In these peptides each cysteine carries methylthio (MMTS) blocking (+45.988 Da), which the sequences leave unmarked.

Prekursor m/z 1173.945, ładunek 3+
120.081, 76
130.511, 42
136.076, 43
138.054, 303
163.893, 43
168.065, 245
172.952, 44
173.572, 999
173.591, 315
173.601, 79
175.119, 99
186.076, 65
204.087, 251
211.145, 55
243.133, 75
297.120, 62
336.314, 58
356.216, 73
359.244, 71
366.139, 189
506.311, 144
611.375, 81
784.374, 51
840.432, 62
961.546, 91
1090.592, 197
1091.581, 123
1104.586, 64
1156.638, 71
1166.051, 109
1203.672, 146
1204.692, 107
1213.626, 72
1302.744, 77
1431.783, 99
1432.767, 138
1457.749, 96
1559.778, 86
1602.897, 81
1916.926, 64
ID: AAQSLNELDYLSQGIDLSGIEVIENDLLFIAR
Confidence: probable
Calculated mass: 3518.8144 Da | Bonds covered: 8 of 31 | Source protein: Conserved oligomeric Golgi complex subunit 5 (Cog5, Q8C0L8) | Location: 172-203 | Measured neutral mass: 3518.813 Da
Fragment assignments: 120.08 immonium F | 136.08 immonium Y | 175.12 y1 | 359.24 y3 | 506.31 y4 | 961.55 y8 | 1090.59 y9 | 1203.67 y10 | 1302.74 y11 | 1431.78 y12

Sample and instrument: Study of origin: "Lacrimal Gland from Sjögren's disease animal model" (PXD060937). The biological source of the sample is Mus musculus. Lacrimal glands lysed in 8 M urea buffer, sonicated; 200 µg protein digested with trypsin/Lys-C on S-Trap; nanoLC (C18, 120 min gradient) on Orbitrap Fusion, DDA top-20 HCD, label-free quantitation. Experimental condition: material: lacrimal gland; strain: BALB/c; health: healthy control; time: 38 weeks of age; extract: urea lysate, S-Trap tryptic digest. The proteins had been digested by trypsin. The mass spectrometer used was Orbitrap Fusion ETD, with HCD as the fragmentation method.